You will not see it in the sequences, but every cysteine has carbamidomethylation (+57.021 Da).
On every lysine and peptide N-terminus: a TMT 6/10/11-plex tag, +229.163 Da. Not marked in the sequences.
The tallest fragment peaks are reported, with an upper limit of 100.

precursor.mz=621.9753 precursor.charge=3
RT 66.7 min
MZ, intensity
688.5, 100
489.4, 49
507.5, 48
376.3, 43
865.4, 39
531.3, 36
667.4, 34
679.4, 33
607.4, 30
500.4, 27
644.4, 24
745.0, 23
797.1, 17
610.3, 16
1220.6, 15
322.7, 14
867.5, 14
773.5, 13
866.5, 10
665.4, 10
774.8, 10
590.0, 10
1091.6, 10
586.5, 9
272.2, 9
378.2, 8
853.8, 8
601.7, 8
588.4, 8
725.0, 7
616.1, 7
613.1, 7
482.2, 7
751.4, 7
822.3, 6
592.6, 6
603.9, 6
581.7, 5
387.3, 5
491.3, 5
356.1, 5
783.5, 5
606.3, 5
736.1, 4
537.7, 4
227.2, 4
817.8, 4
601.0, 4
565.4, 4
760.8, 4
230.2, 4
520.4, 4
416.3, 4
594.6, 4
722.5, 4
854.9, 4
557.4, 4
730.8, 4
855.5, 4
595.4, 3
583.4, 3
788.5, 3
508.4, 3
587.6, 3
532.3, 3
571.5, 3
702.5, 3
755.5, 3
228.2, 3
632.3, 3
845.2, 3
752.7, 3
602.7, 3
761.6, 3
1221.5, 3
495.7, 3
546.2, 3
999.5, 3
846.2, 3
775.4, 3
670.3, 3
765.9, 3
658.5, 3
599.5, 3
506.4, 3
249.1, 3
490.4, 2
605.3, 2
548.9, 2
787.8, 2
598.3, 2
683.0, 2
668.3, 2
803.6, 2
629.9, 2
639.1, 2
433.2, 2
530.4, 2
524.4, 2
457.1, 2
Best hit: WN[Deamidated]GYNPEEHMK, very high
Calculated monoisotopic mass: 1862.9027 Da
Precursor error: +0.7 ppm
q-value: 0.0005
Organism: Homo sapiens
Order not shown by the fragments: P6-E7
Marked peaks: y1 at 376.3, y2 at 507.5, y3 at 644.4, y3++ at 322.7, y4 at 773.5, y6 at 999.5, y6++ at 500.4, y7++ at 557.4, y9++ at 667.4, y10++ at 725.0, b1 at 416.3, b2 at 531.3, b3 at 588.4, b4 at 751.4, b5 at 865.4, b7 at 1091.6, b8 at 1220.6, b9++ at 679.4, b10++ at 745.0, y2-H2O at 489.4, b8-H2O++ at 601.7, y2 13C at 508.4, b2 13C at 532.3, b5 13C at 866.5, b8 13C at 1221.5

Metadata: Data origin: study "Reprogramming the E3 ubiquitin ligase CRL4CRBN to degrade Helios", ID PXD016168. Organism of origin: Homo sapiens. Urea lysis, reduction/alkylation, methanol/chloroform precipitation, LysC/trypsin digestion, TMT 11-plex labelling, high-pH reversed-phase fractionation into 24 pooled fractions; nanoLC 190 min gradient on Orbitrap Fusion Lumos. Protease: trypsin. Note that the data were acquired on Orbitrap Fusion Lumos with CID fragmentation. Low-resolution MS/MS; allow 0.5 m/z on fragment masses.